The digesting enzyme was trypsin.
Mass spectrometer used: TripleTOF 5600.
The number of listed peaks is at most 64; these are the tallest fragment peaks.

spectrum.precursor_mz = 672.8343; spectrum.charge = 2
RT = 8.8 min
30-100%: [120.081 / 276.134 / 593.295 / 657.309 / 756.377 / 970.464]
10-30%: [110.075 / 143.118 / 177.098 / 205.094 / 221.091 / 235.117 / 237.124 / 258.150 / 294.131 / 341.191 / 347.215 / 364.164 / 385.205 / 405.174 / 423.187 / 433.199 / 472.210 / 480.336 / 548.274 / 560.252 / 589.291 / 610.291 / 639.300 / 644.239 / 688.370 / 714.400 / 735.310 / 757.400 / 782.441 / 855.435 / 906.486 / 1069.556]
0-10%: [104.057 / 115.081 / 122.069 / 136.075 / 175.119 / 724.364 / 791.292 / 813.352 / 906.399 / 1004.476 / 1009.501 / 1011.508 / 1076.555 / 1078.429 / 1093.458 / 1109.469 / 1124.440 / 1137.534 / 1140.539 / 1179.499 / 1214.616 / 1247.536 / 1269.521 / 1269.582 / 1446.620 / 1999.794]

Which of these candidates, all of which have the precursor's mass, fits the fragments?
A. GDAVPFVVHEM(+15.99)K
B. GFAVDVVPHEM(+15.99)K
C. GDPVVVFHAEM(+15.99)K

B.

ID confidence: firm
Ion assignments: y3 at 423.187 | y4 at 560.252 | y5 at 657.309 | y6 at 756.377 | y7 at 855.435 | y8 at 970.464 | y9 at 1069.556 | b2 at 205.094 | b3 at 276.134 | b6 at 589.291 | b7 at 688.370 | y3-18 at 405.174 | y5-18 at 639.300 | b5-18 at 472.210 | internal-PH at 235.117 | internal-AVDV at 385.205 | Imm-F at 120.081